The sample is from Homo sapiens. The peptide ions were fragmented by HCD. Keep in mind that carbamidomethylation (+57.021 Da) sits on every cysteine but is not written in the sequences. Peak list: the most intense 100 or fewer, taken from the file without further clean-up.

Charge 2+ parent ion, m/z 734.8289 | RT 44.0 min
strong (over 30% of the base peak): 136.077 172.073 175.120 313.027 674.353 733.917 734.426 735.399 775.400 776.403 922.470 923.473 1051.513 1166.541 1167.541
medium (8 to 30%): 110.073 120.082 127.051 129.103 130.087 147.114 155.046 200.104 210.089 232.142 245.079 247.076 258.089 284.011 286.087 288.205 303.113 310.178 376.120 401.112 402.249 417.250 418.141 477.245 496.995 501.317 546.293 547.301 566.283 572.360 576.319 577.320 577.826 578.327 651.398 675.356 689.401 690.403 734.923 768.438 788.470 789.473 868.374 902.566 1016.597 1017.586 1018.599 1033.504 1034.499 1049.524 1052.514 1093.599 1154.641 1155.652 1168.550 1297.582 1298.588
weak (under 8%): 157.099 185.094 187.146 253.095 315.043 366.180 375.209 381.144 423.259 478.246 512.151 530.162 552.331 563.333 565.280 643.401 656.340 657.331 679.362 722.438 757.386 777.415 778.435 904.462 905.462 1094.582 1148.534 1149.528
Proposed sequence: GNMDEFTQEELR, probability 0.99
PTMs: none | Formula: C60H93N17O24S | Theoretical neutral mass: 1467.6300 Da | Error: +9.0 ppm | Cleavages seen: 10 of 11 | Protein's organism: Homo sapiens
What each peak is:
- 175.12: y1
- 288.21: y2
- 417.25: y3
- 546.29: y4
- 674.35: y5
- 775.40: y6
- 922.47: y7
- 1051.51: y8
- 1166.54: y9
- 1297.58: y10
- 172.07: b2
- 303.11: b3
- 418.14: b4
- 656.34: y5-18
- 657.33: y5-17
- 757.39: y6-18
- 904.46: y7-18
- 1033.50: y8-18
- 1148.53: y9-18
- 155.05: b2-17
- 286.09: b3-17
- 401.11: b4-17
- 530.16: b5-17
- 245.08: int. DE
- 247.08: int. MD
- 376.12: int. MDE
- 120.08: imm F
- 547.30: y4 isotope
- 675.36: y5 isotope
- 776.40: y6 isotope
- 905.46: y7-18 isotope
- 923.47: y7 isotope
- 1034.50: y8-18 isotope
- 1052.51: y8 isotope
- 1149.53: y9-18 isotope
- 1167.54: y9 isotope
- 1168.55: y9 2nd isotope
- 1298.59: y10 isotope